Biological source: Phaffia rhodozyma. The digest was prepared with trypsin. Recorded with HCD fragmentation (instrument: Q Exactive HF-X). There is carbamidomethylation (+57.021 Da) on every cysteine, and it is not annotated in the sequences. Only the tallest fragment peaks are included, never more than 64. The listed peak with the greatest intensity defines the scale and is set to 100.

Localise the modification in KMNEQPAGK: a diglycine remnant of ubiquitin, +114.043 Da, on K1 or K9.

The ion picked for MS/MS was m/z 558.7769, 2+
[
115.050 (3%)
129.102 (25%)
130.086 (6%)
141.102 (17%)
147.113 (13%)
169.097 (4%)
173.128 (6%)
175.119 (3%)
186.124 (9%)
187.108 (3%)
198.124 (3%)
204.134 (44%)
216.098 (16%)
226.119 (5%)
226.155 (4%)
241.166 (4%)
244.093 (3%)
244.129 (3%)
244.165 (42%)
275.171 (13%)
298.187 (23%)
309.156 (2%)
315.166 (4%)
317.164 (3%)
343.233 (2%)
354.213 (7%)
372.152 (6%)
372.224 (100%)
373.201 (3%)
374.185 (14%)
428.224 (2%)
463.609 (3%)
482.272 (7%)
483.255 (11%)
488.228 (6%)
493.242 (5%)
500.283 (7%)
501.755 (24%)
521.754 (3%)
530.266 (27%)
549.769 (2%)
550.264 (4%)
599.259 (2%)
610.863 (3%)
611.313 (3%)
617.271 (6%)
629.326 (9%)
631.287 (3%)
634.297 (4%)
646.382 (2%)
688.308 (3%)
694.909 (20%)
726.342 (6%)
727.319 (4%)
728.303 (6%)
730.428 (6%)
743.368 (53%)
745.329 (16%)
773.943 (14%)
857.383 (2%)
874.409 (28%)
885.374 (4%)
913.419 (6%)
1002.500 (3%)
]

y2 at 204.134, y4 at 372.224 and y8 at 874.409 will fit K1 but will not fit K9. Localized to K1: K(+114.04)MNEQPAGK.

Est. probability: 99%
Ion assignments:
129.102	y1-18
130.086	y1-17
141.102	internal-PA-28
147.113	y1
169.097	internal-PA
186.124	y2-18
187.108	y2-17
198.124	internal-QP-28
204.134	y2
216.098	internal-NE-28
226.119	internal-QP
244.093	internal-NE
275.171	y3
315.166	y6^2
354.213	y4-18
372.152	internal-NEQ
372.224	y4
374.185	b2
483.255	y5-17
488.228	b3
500.283	y5
549.769	precursor-18^2
550.264	precursor-17^2
599.259	b4-18
611.313	y6-18
617.271	b4
629.326	y6
726.342	y7-17
727.319	b5-18
728.303	b5-17
743.368	y7
745.329	b5
857.383	y8-17
874.409	y8
913.419	b7